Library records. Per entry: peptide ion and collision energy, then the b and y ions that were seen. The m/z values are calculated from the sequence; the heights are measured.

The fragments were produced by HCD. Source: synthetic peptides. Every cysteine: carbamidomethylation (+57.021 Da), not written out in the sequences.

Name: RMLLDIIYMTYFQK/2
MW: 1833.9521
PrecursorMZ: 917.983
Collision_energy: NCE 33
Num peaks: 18
147.113 33 y1
275.171 33 y2
422.240 63 y3
509.791 30 b8^2
585.303 20 y4
625.835 23 b10^2
629.344 67 b5
686.351 20 y5
742.428 33 b6
855.512 100 b7
980.455 17 y7
1018.575 70 b8
1149.616 43 b9
1206.623 43 y9
1250.664 53 b10
1413.727 60 b11
1560.795 40 b12
1688.854 17 b13

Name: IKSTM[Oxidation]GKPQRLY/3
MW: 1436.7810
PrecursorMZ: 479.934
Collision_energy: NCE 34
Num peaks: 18
182.081 16 y1
242.186 14 b2
295.165 2 y2
329.218 3 b3
338.692 25 y5^2
381.713 2 b7^2
402.740 3 y6^2
431.251 4 y7^2
451.266 6 y3
504.768 16 y8^2
555.292 14 y9^2
579.325 6 y4
598.808 76 y10^2
662.856 48 y11^2
676.378 100 y5
804.473 4 y6
861.494 14 y7
1008.530 2 y8

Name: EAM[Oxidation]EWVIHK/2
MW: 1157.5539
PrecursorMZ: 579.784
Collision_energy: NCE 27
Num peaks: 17
147.113 52 y1
201.087 16 b2
284.172 100 y2
348.122 27 b3
397.256 74 y3
406.227 3 y6^2
477.165 10 b4
479.744 81 y7^2
496.324 84 y4
515.263 36 y8^2
663.244 13 b5
682.404 96 y5
762.313 18 b6
811.446 93 y6
875.397 12 b7
958.482 39 y7
1012.456 22 b8

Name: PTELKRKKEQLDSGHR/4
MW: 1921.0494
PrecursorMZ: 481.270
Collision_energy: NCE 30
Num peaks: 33
156.593 1 y2^2
175.119 16 y1
199.108 8 b2
228.619 12 y4^2
286.133 2 y5^2
312.178 3 y2
328.150 1 b3
342.675 2 y6^2
369.199 10 y3
413.579 3 b10^3
451.273 17 b11^3
456.231 37 y4
489.616 17 b12^3
491.314 1 b8^2
494.615 2 y12^3
518.626 4 b13^3
532.309 10 y13^3
535.273 2 y9^2
569.329 8 b5
571.258 31 y5
575.324 27 y14^3
583.320 3 b15^3
599.320 3 y10^2
609.006 100 y15^3
619.864 7 b10^2
676.406 3 b11^2
677.371 3 y11^2
684.342 7 y6
733.920 5 b12^2
741.418 2 y12^2
797.960 3 y13^2
812.401 1 y7
941.444 1 y8

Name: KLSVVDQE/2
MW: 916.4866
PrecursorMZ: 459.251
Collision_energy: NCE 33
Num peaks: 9
148.060 100 y1
242.186 27 b2
276.119 13 y2
329.218 24 b3
391.146 11 y3
428.287 97 b4
527.355 65 b5
642.382 78 b6
770.441 13 b7

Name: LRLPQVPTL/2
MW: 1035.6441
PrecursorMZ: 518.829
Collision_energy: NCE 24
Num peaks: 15
132.102 2 y1
233.150 2 y2
270.192 2 b2
304.698 2 b5^2
330.202 67 y3
354.232 4 b6^2
383.277 3 b3
402.758 8 b7^2
429.271 4 y4
453.282 6 b8^2
608.388 9 b5
654.382 2 y6
707.456 100 b6
767.466 2 y7
905.557 5 b8

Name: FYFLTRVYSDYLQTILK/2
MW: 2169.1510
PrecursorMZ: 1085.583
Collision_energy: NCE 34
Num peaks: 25
147.113 43 y1
260.197 65 y2
311.139 33 b2
373.281 18 y3
458.207 20 b3
474.329 24 y4
571.292 6 b4
602.387 13 y5
646.819 17 b10^2
715.471 7 y6
728.351 10 b11^2
784.893 6 b12^2
828.440 11 b6
878.535 11 y7
899.446 15 b14^2
927.509 18 b7
1090.572 29 b8
1177.604 15 b9
1243.657 6 y10
1292.631 100 b10
1455.694 60 b11
1568.778 61 b12
1696.837 25 b13
1797.885 19 b14
1910.969 9 b15

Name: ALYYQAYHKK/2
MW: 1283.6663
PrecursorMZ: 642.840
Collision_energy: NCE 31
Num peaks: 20
147.113 12 y1
185.128 44 b2
275.208 18 y2
348.192 36 b3
387.716 3 y6^2
412.267 26 y3
469.248 23 y7^2
511.255 4 b4
550.780 79 y8^2
575.330 23 y4
607.322 21 y9^2
639.314 3 b5
646.367 45 y5
710.351 4 b6
774.426 55 y6
937.489 100 y7
1010.473 6 b8
1100.552 76 y8
1138.568 5 b9
1213.636 1 y9